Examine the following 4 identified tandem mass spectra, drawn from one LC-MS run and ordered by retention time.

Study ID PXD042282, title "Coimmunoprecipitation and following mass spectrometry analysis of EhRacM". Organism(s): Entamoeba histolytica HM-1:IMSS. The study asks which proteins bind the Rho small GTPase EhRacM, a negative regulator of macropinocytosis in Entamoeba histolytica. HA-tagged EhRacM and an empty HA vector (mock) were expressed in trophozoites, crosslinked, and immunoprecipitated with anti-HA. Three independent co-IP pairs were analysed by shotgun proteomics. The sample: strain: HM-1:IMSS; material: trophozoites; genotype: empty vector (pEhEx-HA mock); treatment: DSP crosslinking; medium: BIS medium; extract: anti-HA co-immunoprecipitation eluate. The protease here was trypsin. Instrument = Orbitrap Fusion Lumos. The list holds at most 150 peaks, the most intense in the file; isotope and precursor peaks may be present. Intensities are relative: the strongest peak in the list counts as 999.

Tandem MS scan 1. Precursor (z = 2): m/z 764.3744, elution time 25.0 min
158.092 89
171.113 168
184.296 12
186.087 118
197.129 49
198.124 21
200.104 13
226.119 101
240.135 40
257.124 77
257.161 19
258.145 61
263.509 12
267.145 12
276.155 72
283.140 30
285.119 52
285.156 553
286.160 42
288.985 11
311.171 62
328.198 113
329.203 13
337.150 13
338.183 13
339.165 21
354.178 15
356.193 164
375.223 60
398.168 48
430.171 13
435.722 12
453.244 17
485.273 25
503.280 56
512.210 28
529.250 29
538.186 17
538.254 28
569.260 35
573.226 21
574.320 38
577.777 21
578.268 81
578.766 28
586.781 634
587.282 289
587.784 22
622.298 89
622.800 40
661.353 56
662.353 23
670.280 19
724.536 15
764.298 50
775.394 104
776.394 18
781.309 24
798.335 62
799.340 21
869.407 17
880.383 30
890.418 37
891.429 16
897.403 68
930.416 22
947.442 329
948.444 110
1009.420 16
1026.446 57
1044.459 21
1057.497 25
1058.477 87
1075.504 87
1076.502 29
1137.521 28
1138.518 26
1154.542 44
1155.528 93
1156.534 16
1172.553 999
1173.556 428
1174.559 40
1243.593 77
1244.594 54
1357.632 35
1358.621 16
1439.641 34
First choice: VANAPQGDNSAQVEK
Conf.: secure, 99%
Elemental formula: C62H102N20O25
Monoisotopic mass: 1526.7325 Da
Bonds covered: 12 of 14
Organism: Entamoeba histolytica
Ion assignments: {"276.155": "y2", "375.223": "y3", "503.280": "y4", "574.320": "y5", "661.353": "y6", "775.394": "y7", "890.418": "y8", "947.442": "y9", "1075.504": "y10", "538.254": "y10^2", "1172.553": "y11", "586.781": "y11^2", "1243.593": "y12", "622.298": "y12^2", "1357.632": "y13", "171.113": "b2", "285.156": "b3", "356.193": "b4", "453.244": "b5", "258.145": "y2-18", "485.273": "y4-18", "930.416": "y9-17", "1057.497": "y10-18", "1058.477": "y10-17", "529.250": "y10-18^2", "1154.542": "y11-18", "1155.528": "y11-17", "577.777": "y11-18^2", "578.268": "y11-17^2", "267.145": "b3-18", "338.183": "b4-18", "339.165": "b4-17", "257.161": "a3", "328.198": "a4", "158.092": "internal-AN-28", "186.087": "internal-AN", "198.124": "internal-PQ-28", "200.104": "internal-AQ", "226.119": "internal-PQ", "257.124": "internal-ANA", "283.140": "internal-NAP", "354.178": "internal-ANAP", "398.168": "internal-PQGD", "512.210": "internal-PQGDN", "286.160": "b3 13C", "329.203": "a4 13C", "578.766": "y11-17^2 13C", "587.282": "y11^2 13C", "587.784": "y11^2 13C2", "622.800": "y12^2 13C", "662.353": "y6 13C", "776.394": "y7 13C", "891.429": "y8 13C", "948.444": "y9 13C", "1076.502": "y10 13C", "1156.534": "y11-17 13C", "1173.556": "y11 13C", "1174.559": "y11 13C2", "1244.594": "y12 13C"}

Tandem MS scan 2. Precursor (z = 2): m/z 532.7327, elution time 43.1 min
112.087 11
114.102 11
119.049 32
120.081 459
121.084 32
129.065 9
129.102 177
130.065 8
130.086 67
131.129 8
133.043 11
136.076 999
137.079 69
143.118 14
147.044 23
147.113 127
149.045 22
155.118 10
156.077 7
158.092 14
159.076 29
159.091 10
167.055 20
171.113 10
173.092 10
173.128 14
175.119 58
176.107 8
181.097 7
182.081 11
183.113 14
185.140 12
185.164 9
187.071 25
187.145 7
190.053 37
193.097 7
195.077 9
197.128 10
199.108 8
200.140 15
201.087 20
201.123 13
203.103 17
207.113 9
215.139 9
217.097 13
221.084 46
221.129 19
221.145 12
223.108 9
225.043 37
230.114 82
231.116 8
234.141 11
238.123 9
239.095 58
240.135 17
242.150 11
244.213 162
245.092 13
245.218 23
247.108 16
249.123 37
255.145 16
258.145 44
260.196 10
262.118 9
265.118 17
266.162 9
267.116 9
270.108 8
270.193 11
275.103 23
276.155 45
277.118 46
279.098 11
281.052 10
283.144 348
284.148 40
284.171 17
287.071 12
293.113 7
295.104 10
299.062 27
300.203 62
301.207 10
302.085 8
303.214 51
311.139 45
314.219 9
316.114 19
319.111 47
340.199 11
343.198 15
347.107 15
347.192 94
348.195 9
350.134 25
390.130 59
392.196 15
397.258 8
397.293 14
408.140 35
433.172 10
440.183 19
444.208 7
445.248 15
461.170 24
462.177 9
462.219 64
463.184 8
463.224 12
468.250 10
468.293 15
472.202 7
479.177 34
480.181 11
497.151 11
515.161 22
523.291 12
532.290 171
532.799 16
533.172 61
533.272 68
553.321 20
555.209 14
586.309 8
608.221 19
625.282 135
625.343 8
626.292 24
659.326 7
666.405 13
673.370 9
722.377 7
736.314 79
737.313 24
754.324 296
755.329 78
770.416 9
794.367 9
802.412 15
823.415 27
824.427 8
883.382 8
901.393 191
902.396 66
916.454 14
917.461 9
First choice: YFEYDAEK
Conf.: secure, 99%
Elemental formula: C50H65N9O17
Monoisotopic mass: 1063.4498 Da
Bonds covered: 7 of 7
Organism: Entamoeba histolytica
Ion assignments: {"147.113": "y1", "276.155": "y2", "347.192": "y3", "462.219": "y4", "625.282": "y5", "754.324": "y6", "901.393": "y7", "311.139": "b2", "440.183": "b3", "129.102": "y1-18", "130.086": "y1-17", "258.145": "y2-18", "444.208": "y4-18", "736.314": "y6-18", "883.382": "y7-18", "283.144": "a2", "159.076": "internal-DA-28", "173.092": "internal-AE-28", "187.071": "internal-DA", "201.087": "internal-AE", "249.123": "internal-FE-28", "265.118": "internal-EY-28", "275.103": "internal-EY-18", "277.118": "internal-FE", "279.098": "internal-YD", "293.113": "internal-EY", "316.114": "internal-DAE", "350.134": "internal-YDA", "390.130": "internal-EYD-18", "408.140": "internal-EYD", "479.177": "internal-EYDA", "555.209": "internal-FEYD", "120.081": "immonium F", "136.076": "immonium Y", "121.084": "immonium F 13C", "137.079": "immonium Y 13C", "284.148": "a2 13C", "348.195": "y3 13C", "463.224": "y4 13C", "480.181": "internal-EYDA 13C", "737.313": "y6-18 13C", "755.329": "y6 13C", "902.396": "y7 13C"}

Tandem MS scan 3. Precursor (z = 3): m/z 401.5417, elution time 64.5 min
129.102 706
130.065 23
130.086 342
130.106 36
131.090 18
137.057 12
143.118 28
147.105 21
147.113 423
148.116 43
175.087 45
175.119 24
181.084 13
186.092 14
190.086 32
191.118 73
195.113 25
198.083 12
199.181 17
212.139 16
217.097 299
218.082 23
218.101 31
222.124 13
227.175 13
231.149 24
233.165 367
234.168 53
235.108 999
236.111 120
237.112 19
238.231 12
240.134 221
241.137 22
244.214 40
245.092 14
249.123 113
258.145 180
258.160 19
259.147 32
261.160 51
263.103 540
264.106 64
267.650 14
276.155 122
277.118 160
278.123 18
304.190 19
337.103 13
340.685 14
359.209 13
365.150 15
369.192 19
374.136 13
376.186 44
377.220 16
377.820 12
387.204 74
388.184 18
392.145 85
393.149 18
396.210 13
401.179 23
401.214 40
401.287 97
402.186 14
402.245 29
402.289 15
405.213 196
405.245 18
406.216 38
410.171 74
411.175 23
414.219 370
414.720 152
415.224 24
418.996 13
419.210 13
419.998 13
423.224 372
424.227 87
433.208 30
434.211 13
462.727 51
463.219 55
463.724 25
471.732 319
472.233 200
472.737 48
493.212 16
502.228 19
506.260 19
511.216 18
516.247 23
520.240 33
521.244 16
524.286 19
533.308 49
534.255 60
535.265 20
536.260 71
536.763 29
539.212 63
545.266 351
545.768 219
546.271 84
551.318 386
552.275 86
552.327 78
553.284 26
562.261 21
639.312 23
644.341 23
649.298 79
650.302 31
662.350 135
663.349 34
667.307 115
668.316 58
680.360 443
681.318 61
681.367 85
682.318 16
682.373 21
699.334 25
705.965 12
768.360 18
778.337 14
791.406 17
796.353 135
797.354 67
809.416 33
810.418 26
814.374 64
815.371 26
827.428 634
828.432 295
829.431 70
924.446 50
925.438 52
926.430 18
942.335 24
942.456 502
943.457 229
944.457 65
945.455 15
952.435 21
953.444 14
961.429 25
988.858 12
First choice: LFDFEKFEK
Conf.: secure, 99%
Elemental formula: C59H83N11O16
Monoisotopic mass: 1201.6019 Da
Bonds covered: 8 of 8
Organism: Entamoeba histolytica
Ion assignments: {"147.113": "y1", "276.155": "y2", "423.224": "y3", "551.318": "y4", "680.360": "y5", "340.685": "y5^2", "827.428": "y6", "414.219": "y6^2", "942.456": "y7", "471.732": "y7^2", "545.266": "y8^2", "261.160": "b2", "376.186": "b3", "129.102": "y1-18", "130.086": "y1-17", "258.145": "y2-18", "405.213": "y3-18", "533.308": "y4-18", "267.650": "y4-17^2", "662.350": "y5-18", "809.416": "y6-18", "924.446": "y7-18", "925.438": "y7-17", "462.727": "y7-18^2", "463.219": "y7-17^2", "536.260": "y8-18^2", "520.240": "b8-17^2", "233.165": "a2", "235.108": "internal-FD-28", "249.123": "internal-FE-28", "263.103": "internal-FD", "277.118": "internal-FE", "374.136": "internal-DFE-18", "392.145": "internal-DFE", "410.171": "internal-FDF", "534.255": "internal-EKFE", "539.212": "internal-FDFE", "130.106": "y1-18 13C", "131.090": "y1-17 13C", "148.116": "y1 13C", "234.168": "a2 13C", "236.111": "internal-FD-28 13C", "237.112": "internal-FD-28 13C2", "259.147": "y2-18 13C", "264.106": "internal-FD 13C", "278.123": "internal-FE 13C", "393.149": "internal-DFE 13C", "406.216": "y3-18 13C", "411.175": "internal-FDF 13C", "414.720": "y6^2 13C", "415.224": "y6^2 13C2", "424.227": "y3 13C", "463.724": "y7-17^2 13C", "472.233": "y7^2 13C", "472.737": "y7^2 13C2", "536.763": "y8-18^2 13C", "545.768": "y8^2 13C", "546.271": "y8^2 13C2", "663.349": "y5-18 13C", "681.367": "y5 13C", "682.373": "y5 13C2", "810.418": "y6-18 13C", "828.432": "y6 13C", "829.431": "y6 13C2", "943.457": "y7 13C", "944.457": "y7 13C2", "945.455": "y7 13C3"}

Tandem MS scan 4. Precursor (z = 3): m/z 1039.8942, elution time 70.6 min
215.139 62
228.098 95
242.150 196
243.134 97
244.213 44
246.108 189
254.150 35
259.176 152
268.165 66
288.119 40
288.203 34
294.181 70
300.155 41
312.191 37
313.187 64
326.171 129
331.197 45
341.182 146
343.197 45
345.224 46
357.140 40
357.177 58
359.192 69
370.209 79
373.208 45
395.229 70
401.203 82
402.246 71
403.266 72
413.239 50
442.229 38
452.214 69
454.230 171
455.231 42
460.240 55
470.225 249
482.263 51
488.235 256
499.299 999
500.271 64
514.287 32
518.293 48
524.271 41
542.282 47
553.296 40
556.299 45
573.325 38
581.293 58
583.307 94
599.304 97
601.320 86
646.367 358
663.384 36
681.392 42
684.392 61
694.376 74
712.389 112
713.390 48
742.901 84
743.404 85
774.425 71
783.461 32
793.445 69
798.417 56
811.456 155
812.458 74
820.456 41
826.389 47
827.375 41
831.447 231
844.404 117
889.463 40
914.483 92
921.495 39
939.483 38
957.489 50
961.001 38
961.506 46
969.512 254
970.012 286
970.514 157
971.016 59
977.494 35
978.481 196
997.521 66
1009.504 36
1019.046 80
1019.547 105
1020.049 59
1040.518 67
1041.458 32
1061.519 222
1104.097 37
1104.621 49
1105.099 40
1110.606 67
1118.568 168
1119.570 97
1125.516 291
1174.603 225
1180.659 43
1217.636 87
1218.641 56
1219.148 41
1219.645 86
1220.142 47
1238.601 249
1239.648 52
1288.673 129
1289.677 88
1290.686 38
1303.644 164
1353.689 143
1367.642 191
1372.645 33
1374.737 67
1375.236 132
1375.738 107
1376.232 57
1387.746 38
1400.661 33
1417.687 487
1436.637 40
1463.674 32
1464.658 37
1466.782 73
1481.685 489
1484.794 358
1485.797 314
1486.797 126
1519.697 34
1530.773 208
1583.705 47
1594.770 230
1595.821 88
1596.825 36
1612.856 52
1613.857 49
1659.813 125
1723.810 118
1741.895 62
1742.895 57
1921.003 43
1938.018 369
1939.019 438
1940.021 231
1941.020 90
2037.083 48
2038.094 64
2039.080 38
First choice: GIAQPTITEGIVPVEQPVAVTQEEIDKQK
Conf.: secure, 99%
Elemental formula: C137H229N35O47
Monoisotopic mass: 3116.6605 Da
Bonds covered: 16 of 28
Organism: Entamoeba histolytica
Ion assignments: {"403.266": "y3", "518.293": "y4", "889.463": "y7", "1118.568": "y9", "1217.636": "y10", "1288.673": "y11", "1387.746": "y12", "694.376": "y12^2", "1484.794": "y13", "742.901": "y13^2", "1612.856": "y14", "1741.895": "y15", "1938.018": "y17", "969.512": "y17^2", "2037.083": "y18", "1019.046": "y18^2", "1104.097": "y20^2", "1374.737": "y25^2", "242.150": "b3", "370.209": "b4", "681.392": "b7", "1180.659": "b12", "1466.782": "y13-18", "1595.821": "y14-17", "798.417": "y14-17^2", "1921.003": "y17-17", "961.001": "y17-17^2", "663.384": "b7-18", "268.165": "internal-PVA", "288.119": "internal-TEG", "294.181": "internal-PTI-18", "300.155": "internal-EGI", "312.191": "internal-PTI", "313.187": "internal-IAQ", "326.171": "internal-PVE", "357.177": "internal-VEQ", "401.203": "internal-ITEG", "413.239": "internal-PTIT", "454.230": "internal-PVEQ", "542.282": "internal-PTITE", "599.304": "internal-PTITEG", "455.231": "internal-PVEQ 13C", "743.404": "y13^2 13C", "961.506": "y17-17^2 13C", "970.012": "y17^2 13C", "970.514": "y17^2 13C2", "971.016": "y17^2 13C3", "1019.547": "y18^2 13C", "1020.049": "y18^2 13C2", "1119.570": "y9 13C", "1218.641": "y10 13C", "1289.677": "y11 13C", "1290.686": "y11 13C2", "1375.236": "y25^2 13C", "1375.738": "y25^2 13C2", "1376.232": "y25^2 13C3", "1485.797": "y13 13C", "1486.797": "y13 13C2", "1596.825": "y14-17 13C", "1613.857": "y14 13C", "1742.895": "y15 13C", "1939.019": "y17 13C", "1940.021": "y17 13C2", "1941.020": "y17 13C3", "2038.094": "y18 13C", "2039.080": "y18 13C2"}